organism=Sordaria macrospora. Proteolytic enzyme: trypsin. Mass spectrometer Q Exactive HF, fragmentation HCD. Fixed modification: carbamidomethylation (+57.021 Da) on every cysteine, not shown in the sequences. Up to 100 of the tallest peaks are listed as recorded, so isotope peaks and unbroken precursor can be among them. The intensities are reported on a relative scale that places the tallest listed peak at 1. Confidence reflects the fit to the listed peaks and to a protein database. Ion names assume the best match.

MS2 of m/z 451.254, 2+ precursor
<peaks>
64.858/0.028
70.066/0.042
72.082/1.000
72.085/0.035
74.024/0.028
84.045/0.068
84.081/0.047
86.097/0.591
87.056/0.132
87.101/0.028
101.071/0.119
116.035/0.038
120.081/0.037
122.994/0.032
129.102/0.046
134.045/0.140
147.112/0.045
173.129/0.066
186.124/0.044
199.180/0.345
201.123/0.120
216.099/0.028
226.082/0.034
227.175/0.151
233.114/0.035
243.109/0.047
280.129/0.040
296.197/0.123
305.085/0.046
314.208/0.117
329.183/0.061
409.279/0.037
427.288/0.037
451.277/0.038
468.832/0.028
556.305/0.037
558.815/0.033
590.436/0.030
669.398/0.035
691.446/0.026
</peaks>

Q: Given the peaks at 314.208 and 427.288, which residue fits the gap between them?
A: The gap is 113.080, which matches leucine or isoleucine (L/I), residue mass 113.084.

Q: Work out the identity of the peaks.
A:
ion	m/z
Imm-V	72.082
Imm-L/I	86.097
a2	199.180
b2	227.175
y1	134.045
Imm-N	87.056
b3-H2O	296.197
internal-IS	201.123
Imm-Q	101.071
b3	314.208
Imm-Q-NH3	84.045
internal-IS-CO	173.129
internal-SLQ	329.183
internal-QN	243.109
y1-H2O	116.035
b4	427.288
b4-H2O	409.279
y2	233.114
b6	669.398
Imm-L/I isotope	87.101

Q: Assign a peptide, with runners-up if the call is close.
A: IISLQNVD
Certainty: near certain

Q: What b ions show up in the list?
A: b2, b3, b4 and b6.

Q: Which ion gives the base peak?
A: The ion at m/z 72.082 is Imm-V, corresponding to the immonium ion of valine.